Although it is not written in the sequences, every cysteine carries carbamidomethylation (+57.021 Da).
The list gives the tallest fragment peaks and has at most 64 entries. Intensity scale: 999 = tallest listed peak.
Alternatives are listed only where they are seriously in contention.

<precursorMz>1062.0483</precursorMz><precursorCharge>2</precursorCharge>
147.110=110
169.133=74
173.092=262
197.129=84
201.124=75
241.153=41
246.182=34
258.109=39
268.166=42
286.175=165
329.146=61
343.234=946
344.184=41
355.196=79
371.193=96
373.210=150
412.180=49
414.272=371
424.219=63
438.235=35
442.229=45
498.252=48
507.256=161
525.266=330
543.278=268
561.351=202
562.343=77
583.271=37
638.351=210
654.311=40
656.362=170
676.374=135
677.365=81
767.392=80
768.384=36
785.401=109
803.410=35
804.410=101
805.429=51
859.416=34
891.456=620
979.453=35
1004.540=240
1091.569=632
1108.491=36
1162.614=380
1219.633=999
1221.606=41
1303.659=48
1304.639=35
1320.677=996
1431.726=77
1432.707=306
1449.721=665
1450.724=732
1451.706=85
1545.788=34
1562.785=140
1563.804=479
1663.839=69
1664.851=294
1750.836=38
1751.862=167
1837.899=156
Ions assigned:
246.182  y2
343.234  y3
414.272  y4
676.374  y6
804.410  y7
891.456  y8
1004.540  y9
1091.569  y10
1162.614  y11
1219.633  y12
1320.677  y13
1449.721  y14
1663.839  y16
1837.899  y18
173.092  b2
286.175  b3
373.210  b4
803.410  b8
1562.785  b16
1303.659  y13-NH3
1431.726  y14-H2O
1432.707  y14-NH3
1545.788  y15-NH3
268.166  b3-H2O
355.196  b4-H2O
442.229  b5-H2O
543.278  b6-H2O
656.362  b7-H2O
785.401  b8-H2O
169.133  int PV-CO
197.129  int PV
201.124  int LS
1450.724  y14 13C
Match: TALSSTLETGASLSQDFAPVK
How sure: 0.99
Other candidates: none found
Calculated monoisotopic mass: 2122.0794 Da | Precursor mass error: +1.3 ppm | Explained intensity: 75% | Cleavages seen: 17 of 20 | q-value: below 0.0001 | Source protein: DUF1264-domain-containing protein (SMACR_07746, A0A8S8ZQW5) | Location: 45-65 | Observed mass: 2122.082 Da

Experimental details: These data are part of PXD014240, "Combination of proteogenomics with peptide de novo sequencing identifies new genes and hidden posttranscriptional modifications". The sample was taken from Sordaria macrospora. The sample: strain: R19027 (wild type); genotype: wild type; genome: PRJNA391581; material: mycelium; time: 7 days; medium: BMM liquid medium; method: trypsin digestion, pH 8. enzyme=trypsin.